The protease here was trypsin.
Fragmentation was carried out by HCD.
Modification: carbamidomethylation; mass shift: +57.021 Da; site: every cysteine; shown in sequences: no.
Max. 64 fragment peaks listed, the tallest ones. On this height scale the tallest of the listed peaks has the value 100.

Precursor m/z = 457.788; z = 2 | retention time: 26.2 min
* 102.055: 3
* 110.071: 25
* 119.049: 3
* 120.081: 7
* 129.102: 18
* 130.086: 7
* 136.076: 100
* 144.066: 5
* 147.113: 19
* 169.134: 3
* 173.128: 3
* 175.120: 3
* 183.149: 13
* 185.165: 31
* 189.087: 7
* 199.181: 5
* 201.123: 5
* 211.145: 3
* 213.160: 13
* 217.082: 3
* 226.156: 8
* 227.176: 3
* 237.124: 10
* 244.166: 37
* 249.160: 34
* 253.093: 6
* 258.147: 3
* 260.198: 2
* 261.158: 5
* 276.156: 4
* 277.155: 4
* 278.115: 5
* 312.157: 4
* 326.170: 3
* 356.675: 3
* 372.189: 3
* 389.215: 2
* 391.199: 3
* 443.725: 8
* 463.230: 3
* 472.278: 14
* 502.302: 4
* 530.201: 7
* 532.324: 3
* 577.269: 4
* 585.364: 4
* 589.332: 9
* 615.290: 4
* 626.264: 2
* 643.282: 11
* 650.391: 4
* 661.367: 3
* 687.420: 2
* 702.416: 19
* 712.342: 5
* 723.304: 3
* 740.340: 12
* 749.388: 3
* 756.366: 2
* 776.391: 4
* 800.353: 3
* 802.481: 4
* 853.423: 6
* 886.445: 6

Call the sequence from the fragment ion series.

The precursor appears at m/z 457.788 with charge 2+; its neutral mass is 913.561 Da.

Reading from the C-terminal end, the y series starts at water plus a proton (19.018):
y1 147.113: +128.095 = K
y2 261.158: +114.045 = N
y3 389.215: +128.057 = Q
y4 502.302: +113.087 = L/I
y5 589.332: +87.030 = S
y6 702.416: +113.084 = L/I
Whole peptide (MH+) minus the last y ion: 212.15 = a mass that would fit L/I + V

Partial sequence: {212.15}LSLQNK. Any L could be I.

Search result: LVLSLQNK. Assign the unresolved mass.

- LV: calculated 212.152, observed 212.15
Total: 913.560 Da calculated, 913.561 Da from the precursor.

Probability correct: 99%
Explained peaks:
  129.102 y1-H2O
  130.086 y1-NH3
  147.113 y1
  185.165 a2
  213.160 b2
  261.158 y2
  372.189 y3-NH3
  389.215 y3
  502.302 y4
  589.332 y5
  702.416 y6